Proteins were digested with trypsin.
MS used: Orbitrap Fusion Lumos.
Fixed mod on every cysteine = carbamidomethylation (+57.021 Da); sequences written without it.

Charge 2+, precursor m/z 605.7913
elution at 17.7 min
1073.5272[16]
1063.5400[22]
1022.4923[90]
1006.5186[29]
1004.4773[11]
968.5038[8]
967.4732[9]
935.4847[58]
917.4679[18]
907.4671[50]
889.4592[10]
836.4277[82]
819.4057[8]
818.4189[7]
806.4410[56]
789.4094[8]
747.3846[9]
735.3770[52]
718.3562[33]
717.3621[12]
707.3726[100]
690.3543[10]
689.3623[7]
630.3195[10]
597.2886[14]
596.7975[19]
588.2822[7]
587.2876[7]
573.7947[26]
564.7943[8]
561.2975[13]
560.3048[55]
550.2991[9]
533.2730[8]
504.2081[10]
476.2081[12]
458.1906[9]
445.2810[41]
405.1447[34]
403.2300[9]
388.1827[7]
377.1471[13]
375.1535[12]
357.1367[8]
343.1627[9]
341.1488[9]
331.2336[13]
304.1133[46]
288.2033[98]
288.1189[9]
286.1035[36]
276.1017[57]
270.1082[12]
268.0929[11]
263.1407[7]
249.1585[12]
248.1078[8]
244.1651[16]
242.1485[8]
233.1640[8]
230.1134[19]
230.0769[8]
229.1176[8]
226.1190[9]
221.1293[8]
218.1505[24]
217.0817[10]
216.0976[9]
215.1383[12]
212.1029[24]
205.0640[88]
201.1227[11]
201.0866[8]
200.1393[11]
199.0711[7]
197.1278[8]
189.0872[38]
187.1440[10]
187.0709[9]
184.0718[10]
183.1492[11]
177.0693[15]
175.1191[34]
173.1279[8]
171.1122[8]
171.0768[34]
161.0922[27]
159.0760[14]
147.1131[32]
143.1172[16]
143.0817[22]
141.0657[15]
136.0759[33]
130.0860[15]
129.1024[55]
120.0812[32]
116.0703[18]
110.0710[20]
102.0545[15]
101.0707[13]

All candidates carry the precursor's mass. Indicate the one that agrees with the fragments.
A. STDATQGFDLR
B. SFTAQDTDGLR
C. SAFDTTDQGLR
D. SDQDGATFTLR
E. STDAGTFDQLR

It is A, STDATQGFDLR.

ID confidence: 0.99
Peak annotations: imm Q (101.0707) | imm F (120.0812) | a2+ (161.0922) | b2-H2O+ (171.0768) | y1+ (175.1191) | b2+ (189.0872) | internal TDA-H2O (270.1082) | b3-H2O+ (286.1035) | internal TDA (288.1189) | y2+ (288.2033) | b3+ (304.1133) | b4-H2O+ (357.1367) | b4+ (375.1535) | y3+ (403.2300) | b5-H2O+ (458.1906) | y4-NH3+ (533.2730) | y4+ (550.2991) | y6-H2O+ (717.3621) | y6-NH3+ (718.3562) | y6+ (735.3770) | y7-H2O+ (818.4189) | y7-NH3+ (819.4057) | y7+ (836.4277) | y8-H2O+ (889.4592) | y8+ (907.4671) | y9-H2O+ (1004.4773) | y9+ (1022.4923)